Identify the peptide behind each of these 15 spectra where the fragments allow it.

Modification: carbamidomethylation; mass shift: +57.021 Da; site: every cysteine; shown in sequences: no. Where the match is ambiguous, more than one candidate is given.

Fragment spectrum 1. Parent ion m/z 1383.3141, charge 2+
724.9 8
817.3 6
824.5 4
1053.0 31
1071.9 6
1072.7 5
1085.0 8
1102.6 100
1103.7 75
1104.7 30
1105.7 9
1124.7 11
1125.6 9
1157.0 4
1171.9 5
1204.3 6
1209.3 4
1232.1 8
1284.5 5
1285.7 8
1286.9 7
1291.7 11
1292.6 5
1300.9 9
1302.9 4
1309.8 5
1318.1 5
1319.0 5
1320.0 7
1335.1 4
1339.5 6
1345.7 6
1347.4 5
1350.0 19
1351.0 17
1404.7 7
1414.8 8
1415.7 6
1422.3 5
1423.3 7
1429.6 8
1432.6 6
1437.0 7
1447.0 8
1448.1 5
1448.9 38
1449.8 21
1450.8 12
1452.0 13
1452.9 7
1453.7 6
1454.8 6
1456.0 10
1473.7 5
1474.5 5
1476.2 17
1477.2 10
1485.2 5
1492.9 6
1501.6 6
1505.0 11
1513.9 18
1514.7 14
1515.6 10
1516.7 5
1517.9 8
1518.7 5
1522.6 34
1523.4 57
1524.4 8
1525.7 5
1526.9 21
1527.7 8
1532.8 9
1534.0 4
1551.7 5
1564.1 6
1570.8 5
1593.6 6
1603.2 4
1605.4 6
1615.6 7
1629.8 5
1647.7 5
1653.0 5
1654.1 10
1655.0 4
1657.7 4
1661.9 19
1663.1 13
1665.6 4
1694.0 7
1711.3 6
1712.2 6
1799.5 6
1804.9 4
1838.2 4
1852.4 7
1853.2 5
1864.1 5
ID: no reliable match
Measured neutral mass: 2764.614 Da

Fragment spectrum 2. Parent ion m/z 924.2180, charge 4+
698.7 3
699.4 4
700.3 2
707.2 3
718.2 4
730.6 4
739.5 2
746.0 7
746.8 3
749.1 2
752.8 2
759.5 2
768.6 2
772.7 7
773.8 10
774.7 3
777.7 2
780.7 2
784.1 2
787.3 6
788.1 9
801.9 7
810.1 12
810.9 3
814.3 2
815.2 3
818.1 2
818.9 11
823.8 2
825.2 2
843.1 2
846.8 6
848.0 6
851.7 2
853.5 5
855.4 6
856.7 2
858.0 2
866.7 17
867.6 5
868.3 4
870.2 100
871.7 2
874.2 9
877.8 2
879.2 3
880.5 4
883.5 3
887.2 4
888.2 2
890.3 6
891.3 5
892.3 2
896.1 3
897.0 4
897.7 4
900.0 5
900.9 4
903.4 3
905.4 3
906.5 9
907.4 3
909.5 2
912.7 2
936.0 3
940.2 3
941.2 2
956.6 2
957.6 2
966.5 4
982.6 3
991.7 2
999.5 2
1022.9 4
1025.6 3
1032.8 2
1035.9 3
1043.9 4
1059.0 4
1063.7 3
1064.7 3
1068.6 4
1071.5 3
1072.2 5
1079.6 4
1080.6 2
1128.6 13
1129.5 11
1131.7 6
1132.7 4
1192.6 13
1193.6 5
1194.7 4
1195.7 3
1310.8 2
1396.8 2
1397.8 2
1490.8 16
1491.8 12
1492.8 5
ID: no reliable match
Measured neutral mass: 3692.843 Da

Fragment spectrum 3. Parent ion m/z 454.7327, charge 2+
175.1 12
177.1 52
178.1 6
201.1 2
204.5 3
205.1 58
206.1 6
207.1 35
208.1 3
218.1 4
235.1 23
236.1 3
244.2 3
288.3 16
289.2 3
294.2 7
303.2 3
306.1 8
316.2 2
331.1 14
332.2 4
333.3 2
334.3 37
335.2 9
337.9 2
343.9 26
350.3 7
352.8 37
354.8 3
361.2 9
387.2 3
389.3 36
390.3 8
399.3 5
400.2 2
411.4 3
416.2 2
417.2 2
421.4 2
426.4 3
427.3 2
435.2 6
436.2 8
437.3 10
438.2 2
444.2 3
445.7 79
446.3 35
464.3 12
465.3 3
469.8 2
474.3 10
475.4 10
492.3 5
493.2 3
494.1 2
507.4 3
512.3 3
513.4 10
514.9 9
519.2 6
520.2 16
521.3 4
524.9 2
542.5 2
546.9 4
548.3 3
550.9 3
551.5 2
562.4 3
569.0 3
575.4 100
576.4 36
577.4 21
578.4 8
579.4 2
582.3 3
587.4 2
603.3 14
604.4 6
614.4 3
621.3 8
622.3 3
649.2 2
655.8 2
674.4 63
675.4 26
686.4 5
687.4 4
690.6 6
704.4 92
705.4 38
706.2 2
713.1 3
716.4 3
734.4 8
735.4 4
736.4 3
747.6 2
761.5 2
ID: GFEWTLR [95%]
Calculated monoisotopic mass: 907.4552 Da | From protein: PI3K/PI4K catalytic domain-containing protein (CHLRE_16g672049v5, A8J3D6) | Location: 442-448 | Organism: Chlamydomonas reinhardtii | Measured neutral mass: 907.451 Da
Identified fragments:
y1: 175.1
y2: 288.3
y3: 389.3
y4: 575.4
y5: 704.4
y5 2+: 352.8
b2: 205.1
b3: 334.3
b4: 520.2
b5: 621.3
b6: 734.4
y5-H2O: 686.4
y5-H2O 2+: 343.9
b3-H2O: 316.2
b5-H2O: 603.3
b6-H2O: 716.4
a2: 177.1
a3: 306.1
parent-H2O 2+: 445.7
y3 13C: 390.3
b4 13C: 521.3
y4 13C: 576.4
b5-H2O 13C: 604.4
b5 13C: 622.3
y5 13C: 705.4
b6 13C: 735.4

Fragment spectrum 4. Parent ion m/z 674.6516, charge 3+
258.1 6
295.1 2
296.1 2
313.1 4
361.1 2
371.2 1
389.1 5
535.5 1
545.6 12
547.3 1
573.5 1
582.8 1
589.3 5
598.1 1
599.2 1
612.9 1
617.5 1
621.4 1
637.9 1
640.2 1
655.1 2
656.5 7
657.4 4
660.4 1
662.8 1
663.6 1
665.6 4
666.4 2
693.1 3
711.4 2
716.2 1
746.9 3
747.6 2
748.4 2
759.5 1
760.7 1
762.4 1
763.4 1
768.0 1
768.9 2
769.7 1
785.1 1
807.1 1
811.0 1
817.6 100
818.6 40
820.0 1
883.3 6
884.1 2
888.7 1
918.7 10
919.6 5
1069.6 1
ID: ADAMPDFEWTGPLRPYR [98%]
Calculated monoisotopic mass: 2020.9465 Da | From protein: Methionine aminopeptidase (CHLRE_06g279750v5, A8J1Z0) | Location: 73-89 | Organism: Chlamydomonas reinhardtii | Measured neutral mass: 2020.933 Da
Identified fragments:
y12 2+: 768.9
y13 2+: 817.6
y13 3+: 545.6
y14 2+: 883.3
y15 2+: 918.7
b3: 258.1
b4: 389.1

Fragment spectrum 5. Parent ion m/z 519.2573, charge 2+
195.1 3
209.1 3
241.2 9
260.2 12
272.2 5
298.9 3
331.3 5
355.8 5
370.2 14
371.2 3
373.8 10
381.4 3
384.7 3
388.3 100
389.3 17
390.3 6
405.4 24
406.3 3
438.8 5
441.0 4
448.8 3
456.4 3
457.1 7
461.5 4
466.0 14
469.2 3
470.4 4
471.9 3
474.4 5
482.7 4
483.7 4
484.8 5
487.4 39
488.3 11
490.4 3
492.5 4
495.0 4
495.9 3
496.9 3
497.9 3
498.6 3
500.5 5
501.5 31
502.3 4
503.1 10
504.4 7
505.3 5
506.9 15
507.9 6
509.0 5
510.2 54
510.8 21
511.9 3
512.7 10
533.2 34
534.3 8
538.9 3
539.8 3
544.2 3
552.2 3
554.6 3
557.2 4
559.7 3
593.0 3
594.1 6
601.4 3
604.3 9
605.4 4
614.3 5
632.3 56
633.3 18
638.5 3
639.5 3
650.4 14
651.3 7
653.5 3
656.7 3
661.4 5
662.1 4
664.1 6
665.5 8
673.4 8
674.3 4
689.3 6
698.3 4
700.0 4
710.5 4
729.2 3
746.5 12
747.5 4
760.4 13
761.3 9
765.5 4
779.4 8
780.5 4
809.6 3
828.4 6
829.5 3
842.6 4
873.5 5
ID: EEEYVGALK [95%]
Calculated monoisotopic mass: 1036.5077 Da | From protein: Acyl-coenzyme A oxidase (CHLRE_16g689050v5, A0A2K3CU56) | Location: 86-94 | Organism: Chlamydomonas reinhardtii | Measured neutral mass: 1036.500 Da
Identified fragments:
y2: 260.2
y3: 331.3
y4: 388.3
y5: 487.4
y6: 650.4
y7: 779.4
b2-H2O: 241.2
b3-H2O: 370.2
b4-H2O: 533.2
b5-H2O: 632.3
b6-H2O: 689.3
b7-H2O: 760.4
b8-H2O: 873.5
parent-H2O 2+: 510.2
y4 13C: 389.3
y5 13C: 488.3
b4-H2O 13C: 534.3
b5-H2O 13C: 633.3
y6 13C: 651.3
y7 13C: 780.5

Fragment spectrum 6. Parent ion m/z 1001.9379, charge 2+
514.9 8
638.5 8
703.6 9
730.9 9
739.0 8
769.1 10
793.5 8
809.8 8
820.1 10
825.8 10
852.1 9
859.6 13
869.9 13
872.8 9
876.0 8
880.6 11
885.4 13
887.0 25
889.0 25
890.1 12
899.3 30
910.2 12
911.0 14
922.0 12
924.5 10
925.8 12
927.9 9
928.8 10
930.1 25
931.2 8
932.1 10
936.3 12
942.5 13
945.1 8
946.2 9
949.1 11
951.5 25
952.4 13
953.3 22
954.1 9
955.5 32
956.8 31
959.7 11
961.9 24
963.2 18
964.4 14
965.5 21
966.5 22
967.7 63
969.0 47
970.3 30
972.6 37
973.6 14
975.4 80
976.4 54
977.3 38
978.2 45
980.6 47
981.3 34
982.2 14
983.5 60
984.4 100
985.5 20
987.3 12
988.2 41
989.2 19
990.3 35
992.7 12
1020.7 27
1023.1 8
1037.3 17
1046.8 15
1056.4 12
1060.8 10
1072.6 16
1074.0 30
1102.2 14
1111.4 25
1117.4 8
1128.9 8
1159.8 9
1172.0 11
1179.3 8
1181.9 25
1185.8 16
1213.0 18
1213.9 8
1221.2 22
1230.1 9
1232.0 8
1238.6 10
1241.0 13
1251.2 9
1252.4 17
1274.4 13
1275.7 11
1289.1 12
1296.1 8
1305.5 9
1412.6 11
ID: no peptide assigned
Measured neutral mass: 2001.861 Da

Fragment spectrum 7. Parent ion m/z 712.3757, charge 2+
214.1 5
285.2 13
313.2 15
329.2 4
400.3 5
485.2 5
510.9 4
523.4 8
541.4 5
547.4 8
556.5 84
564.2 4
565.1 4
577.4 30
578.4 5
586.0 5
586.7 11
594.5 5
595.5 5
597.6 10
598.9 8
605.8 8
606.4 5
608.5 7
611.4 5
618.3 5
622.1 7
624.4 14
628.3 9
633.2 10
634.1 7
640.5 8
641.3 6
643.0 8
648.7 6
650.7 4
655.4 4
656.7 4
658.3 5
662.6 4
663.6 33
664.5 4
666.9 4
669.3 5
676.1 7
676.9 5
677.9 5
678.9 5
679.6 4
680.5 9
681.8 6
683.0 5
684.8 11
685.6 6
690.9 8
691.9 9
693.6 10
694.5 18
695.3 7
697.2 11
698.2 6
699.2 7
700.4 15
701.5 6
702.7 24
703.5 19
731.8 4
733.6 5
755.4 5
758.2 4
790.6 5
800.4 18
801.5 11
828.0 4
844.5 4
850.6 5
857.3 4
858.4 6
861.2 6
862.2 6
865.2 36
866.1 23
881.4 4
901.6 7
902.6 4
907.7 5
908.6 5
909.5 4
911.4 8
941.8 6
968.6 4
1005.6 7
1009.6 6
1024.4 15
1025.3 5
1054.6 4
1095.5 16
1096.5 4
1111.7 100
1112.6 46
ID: AAAVPLTPEGEAAAR [95%]
Calculated monoisotopic mass: 1422.7467 Da | From protein: Glycosyltransferase 61 catalytic domain-containing protein (CHLRE_09g392171v5, A0A2K3DE93) | Location: 707-721 | Organism: Chlamydomonas reinhardtii | Measured neutral mass: 1422.737 Da
Identified fragments:
y8: 800.4
y11: 1111.7
y11 2+: 556.5
b3: 214.1
b4: 313.2
b6: 523.4
b7: 624.4
b9: 850.6
y11-H2O 2+: 547.4
a4: 285.2
y8 13C: 801.5
y11 13C: 1112.6

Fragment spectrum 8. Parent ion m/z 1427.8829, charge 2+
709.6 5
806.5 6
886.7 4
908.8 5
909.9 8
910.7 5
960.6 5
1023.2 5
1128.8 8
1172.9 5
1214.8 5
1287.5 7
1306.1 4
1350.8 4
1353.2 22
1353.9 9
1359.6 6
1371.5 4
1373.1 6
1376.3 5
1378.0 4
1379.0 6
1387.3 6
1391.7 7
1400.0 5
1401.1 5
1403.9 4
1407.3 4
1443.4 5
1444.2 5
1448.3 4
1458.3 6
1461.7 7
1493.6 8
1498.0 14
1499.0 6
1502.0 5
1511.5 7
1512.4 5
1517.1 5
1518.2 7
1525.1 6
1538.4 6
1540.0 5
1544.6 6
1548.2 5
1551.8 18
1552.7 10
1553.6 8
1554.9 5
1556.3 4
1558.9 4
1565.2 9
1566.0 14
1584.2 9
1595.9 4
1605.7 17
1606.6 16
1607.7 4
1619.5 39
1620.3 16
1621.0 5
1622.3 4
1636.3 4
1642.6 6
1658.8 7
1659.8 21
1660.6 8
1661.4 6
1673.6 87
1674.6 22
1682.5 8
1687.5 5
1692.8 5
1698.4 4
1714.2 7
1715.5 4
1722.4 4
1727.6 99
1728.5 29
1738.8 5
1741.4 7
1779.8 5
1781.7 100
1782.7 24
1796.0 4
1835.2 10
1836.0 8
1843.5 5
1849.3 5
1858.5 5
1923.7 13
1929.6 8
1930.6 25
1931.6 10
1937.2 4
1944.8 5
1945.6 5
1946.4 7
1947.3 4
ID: none found
Measured neutral mass: 2853.751 Da

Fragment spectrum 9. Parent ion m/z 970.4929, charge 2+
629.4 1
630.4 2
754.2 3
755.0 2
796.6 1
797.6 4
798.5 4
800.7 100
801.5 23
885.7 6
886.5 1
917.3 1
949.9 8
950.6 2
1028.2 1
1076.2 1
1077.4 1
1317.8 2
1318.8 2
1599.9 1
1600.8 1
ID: not identified
Measured neutral mass: 1938.971 Da

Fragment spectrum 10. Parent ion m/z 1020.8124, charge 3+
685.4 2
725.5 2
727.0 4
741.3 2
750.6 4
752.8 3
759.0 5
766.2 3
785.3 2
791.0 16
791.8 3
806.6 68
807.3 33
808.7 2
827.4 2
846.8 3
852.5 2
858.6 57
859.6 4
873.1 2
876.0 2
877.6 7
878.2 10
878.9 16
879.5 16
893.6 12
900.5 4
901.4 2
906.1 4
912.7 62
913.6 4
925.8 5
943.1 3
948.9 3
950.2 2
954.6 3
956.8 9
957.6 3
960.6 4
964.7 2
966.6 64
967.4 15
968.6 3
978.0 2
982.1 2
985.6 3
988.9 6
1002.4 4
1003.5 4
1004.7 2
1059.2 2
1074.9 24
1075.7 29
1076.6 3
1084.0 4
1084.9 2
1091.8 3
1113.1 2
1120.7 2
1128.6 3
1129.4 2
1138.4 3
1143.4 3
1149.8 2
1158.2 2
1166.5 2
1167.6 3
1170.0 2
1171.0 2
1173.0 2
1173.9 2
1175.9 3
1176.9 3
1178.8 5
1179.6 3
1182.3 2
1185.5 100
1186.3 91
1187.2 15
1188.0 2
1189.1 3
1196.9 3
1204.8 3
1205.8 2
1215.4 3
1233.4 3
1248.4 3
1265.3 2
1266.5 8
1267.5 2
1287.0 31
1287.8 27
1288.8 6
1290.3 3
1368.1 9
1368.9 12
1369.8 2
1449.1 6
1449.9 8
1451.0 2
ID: no reliable match
Measured neutral mass: 3059.415 Da

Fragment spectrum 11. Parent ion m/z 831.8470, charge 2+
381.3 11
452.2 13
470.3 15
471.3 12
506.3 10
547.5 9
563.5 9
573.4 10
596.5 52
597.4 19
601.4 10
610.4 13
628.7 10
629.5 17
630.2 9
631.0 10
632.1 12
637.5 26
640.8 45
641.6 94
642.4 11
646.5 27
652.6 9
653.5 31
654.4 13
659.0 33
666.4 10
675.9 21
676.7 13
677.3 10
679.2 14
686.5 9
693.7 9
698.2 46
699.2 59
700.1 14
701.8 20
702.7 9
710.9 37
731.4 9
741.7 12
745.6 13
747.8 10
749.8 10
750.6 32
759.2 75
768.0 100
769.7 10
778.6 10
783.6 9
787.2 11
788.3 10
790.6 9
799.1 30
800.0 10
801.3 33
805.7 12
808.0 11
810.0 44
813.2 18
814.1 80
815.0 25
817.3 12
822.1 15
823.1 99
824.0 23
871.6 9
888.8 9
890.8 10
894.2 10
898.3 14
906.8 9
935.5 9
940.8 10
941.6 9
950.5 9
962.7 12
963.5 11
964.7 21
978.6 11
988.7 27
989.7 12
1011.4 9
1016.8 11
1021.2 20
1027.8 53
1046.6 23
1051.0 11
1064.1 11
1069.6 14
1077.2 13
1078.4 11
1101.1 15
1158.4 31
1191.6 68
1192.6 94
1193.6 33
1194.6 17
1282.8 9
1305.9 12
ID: MEPM[Oxidation]DIDDDDPVVR [35%]; else M[Oxidation]EPMDIDDDDPVVR [5%]
Measured neutral mass: 1661.679 Da
Identified fragments (first sequence):
y4: 470.3
y10: 1158.4
y11 2+: 653.5
y4-H2O: 452.2
parent-H2O 2+: 823.1

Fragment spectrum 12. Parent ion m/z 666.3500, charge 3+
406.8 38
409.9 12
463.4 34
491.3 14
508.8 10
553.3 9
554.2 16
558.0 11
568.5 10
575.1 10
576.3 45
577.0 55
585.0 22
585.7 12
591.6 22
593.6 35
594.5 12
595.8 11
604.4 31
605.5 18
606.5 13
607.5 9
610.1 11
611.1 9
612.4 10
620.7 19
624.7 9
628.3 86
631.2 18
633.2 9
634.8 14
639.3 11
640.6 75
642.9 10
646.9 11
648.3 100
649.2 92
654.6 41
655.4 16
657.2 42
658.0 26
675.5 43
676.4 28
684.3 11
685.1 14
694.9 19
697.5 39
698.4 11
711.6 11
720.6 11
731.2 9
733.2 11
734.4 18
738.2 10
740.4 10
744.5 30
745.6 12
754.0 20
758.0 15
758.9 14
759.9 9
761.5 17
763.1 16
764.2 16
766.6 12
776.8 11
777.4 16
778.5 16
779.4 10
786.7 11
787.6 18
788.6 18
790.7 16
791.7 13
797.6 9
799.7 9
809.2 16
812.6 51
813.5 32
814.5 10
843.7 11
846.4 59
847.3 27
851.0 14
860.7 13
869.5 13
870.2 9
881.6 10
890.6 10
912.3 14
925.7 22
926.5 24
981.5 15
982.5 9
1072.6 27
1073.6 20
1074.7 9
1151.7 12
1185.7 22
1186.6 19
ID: DAGRFEGLPELHALSSGLK [98%]
Calculated monoisotopic mass: 1996.0378 Da | From protein: Acyl-coenzyme A oxidase (CHLRE_16g689050v5, A0A2K3CU56) | Location: 393-411 | Organism: Chlamydomonas reinhardtii | Measured neutral mass: 1996.028 Da
Identified fragments:
y5: 491.3
y6: 604.4
y7: 675.5
y8: 812.6
y8 2+: 406.8
y9 2+: 463.4
y11: 1151.7
y11 2+: 576.3
y12 2+: 633.2
y15 2+: 799.7
y18 3+: 628.3
b8: 846.4
b10: 1072.6
b11: 1185.7
b11 2+: 593.6
b13 2+: 697.5
b14 2+: 754.0
b15 2+: 797.6
b17 2+: 869.5
y8 13C: 813.5
b8 13C: 847.3
b10 13C: 1073.6
b11 13C: 1186.6

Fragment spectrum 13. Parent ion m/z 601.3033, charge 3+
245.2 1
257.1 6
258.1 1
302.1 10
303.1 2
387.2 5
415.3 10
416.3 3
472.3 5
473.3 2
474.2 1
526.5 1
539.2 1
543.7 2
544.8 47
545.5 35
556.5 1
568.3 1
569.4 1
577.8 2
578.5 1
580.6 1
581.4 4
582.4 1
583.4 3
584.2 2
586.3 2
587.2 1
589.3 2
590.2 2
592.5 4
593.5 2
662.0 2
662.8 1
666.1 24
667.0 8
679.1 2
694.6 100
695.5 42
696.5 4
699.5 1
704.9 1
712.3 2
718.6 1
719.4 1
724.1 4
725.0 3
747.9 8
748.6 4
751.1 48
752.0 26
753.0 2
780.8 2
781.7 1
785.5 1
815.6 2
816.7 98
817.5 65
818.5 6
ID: AVMLGPFVMAGITHSDR [95%]
Calculated monoisotopic mass: 1800.9015 Da | From protein: Uncharacterized protein (CHLRE_03g163050v5, A0A2K3DWJ1) | Location: 679-695 | Organism: Chlamydomonas reinhardtii | Measured neutral mass: 1800.888 Da
Identified fragments:
y10 2+: 543.7
y12 2+: 666.1
y13 2+: 694.6
y14 2+: 751.1
y15 2+: 816.7
y15 3+: 544.8
b3: 302.1
b4: 415.3
b5: 472.3
b4 13C: 416.3
b5 13C: 473.3

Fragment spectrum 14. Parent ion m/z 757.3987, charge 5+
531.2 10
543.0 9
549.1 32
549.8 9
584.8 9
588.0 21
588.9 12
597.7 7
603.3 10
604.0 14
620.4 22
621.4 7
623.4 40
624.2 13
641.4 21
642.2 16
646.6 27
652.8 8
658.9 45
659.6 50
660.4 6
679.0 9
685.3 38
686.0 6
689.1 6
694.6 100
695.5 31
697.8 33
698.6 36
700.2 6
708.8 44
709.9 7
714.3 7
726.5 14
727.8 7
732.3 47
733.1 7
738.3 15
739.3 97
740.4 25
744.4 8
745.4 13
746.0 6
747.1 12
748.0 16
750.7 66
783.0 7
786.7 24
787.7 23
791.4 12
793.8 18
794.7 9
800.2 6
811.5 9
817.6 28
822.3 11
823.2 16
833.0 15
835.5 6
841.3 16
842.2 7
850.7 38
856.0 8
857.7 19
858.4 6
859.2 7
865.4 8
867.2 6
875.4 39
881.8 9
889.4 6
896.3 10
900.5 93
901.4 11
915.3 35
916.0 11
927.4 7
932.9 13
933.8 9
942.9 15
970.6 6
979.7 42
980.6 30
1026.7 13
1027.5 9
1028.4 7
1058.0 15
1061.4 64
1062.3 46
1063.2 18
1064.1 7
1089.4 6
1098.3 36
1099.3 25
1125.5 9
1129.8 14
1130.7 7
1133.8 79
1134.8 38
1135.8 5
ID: QGTVARPGGYVVNLLHYEDAAALAAAILRGDGSGPFR [85%]
Calculated monoisotopic mass: 3781.9652 Da | From protein: NAD(P)-binding domain-containing protein (CHLRE_13g608000v5, A0A2K3D1L4) | Location: 196-232 | Organism: Chlamydomonas reinhardtii | Measured neutral mass: 3781.957 Da
Identified fragments:
y6: 620.4
y14 2+: 694.6
y18 2+: 857.7
y19 2+: 915.3
y20 2+: 979.7
y22 2+: 1129.8
y10 or y21 2+: 1061.4
y6 13C: 621.4

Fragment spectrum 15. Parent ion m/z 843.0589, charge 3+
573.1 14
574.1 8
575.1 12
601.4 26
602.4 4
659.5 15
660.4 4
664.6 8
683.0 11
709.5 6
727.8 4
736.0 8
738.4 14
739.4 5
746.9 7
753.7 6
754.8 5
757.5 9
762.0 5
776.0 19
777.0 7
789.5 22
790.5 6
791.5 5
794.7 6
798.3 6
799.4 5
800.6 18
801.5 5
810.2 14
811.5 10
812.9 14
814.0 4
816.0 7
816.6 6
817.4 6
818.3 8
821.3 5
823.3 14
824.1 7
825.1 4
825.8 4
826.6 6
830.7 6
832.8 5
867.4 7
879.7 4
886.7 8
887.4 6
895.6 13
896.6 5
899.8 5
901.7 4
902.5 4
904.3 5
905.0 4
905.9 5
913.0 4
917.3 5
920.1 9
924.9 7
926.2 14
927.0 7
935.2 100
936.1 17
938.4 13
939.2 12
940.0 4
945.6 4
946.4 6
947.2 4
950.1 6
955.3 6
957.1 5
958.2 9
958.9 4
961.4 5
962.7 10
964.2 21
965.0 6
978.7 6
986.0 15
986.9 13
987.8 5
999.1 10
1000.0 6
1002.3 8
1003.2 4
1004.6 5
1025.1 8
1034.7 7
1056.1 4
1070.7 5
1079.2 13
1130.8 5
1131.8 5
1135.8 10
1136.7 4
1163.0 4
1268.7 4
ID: unknown
Measured neutral mass: 2526.155 Da

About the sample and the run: The biological source of the sample is Chlamydomonas reinhardtii. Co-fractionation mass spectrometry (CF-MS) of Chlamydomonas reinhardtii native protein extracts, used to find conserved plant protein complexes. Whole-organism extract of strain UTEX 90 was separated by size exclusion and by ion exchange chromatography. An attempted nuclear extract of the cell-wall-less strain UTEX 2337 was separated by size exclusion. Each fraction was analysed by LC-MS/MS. Proteolysis: trypsin. Fragments were measured at unit resolution, so match them within 0.5 m/z.